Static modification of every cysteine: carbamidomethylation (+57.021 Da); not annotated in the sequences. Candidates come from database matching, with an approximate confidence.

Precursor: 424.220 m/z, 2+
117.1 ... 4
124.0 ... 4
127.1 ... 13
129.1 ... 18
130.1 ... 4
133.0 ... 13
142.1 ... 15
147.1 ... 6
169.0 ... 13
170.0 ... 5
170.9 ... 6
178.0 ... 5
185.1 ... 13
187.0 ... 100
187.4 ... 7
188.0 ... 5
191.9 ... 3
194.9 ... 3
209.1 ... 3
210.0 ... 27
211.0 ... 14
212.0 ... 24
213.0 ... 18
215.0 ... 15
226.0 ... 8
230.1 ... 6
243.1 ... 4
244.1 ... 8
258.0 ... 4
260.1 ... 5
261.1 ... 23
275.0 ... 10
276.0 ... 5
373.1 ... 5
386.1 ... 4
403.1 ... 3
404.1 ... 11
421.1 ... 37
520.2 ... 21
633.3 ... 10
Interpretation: DVLVCNK (99%)
Modifications: only the fixed ones; Calculated monoisotopic mass: 846.4269 Da; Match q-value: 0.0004
Fragment assignments: a2 (187.0); y3 (421.1); y2 (261.1); y4 (520.2); y1-H2O (129.1); b2 (215.0); y3-NH3 (404.1); y5 (633.3); y2-NH3 (244.1); y1 (147.1); y2-H2O (243.1); y3-H2O (403.1)

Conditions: enzyme=trypsin. MS/MS fragmentation: HCD. Expect fragment mass errors of up to 0.5 m/z.